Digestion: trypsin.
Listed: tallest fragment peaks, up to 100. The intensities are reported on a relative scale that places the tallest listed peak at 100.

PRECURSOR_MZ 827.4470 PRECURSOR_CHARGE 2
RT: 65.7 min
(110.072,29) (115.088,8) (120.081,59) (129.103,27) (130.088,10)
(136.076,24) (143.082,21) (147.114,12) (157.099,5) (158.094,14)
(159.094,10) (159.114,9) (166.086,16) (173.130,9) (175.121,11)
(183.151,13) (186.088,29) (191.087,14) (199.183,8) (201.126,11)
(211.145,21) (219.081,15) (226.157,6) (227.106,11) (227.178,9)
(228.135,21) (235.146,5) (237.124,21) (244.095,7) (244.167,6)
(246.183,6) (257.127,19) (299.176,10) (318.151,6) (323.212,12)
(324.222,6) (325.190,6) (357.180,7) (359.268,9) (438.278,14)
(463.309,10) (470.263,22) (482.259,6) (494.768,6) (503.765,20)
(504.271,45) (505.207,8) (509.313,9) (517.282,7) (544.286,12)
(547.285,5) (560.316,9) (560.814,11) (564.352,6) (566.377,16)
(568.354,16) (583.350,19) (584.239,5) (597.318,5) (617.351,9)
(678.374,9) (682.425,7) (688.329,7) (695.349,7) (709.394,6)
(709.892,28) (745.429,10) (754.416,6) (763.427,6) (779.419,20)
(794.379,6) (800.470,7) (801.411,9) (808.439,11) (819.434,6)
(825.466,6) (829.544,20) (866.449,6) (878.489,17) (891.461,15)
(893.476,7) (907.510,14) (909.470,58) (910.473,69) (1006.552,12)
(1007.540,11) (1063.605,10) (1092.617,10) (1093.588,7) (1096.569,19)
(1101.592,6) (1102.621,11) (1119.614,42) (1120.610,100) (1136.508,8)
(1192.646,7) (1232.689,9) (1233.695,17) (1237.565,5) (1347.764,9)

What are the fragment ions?
166.09: y1 +F; 237.12: y2 +A; 745.43: y7; 227.18: b2 +II; 463.31: b4 +VH; 564.35: b5 +T; 909.47: b8 +DTE; 503.77: b9(2+) +P; 1119.61: b10 +L; 560.32: b10(2+); 1232.69: b11 +I; 709.39: b13(2+) +NA; 891.46: b8-H2O; 494.77: b9-H2O(2+); 1101.59: b10-H2O; 199.18: a2; 257.13: internal NAA; 509.31: internal PLINA; 110.07: imm(H); 120.08: imm(F); 560.81: b10(2+) M+1

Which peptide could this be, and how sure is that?
IIVHTDTEPLINAAF, confident, 99%

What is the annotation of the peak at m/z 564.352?
m/z 564.352 is identified as b5, representing the first 5 residues (IIVHT), charge 1+.

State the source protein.
Flavohemoprotein (YHB1, P39676), residues 334 to 348.

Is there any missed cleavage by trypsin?
No, none.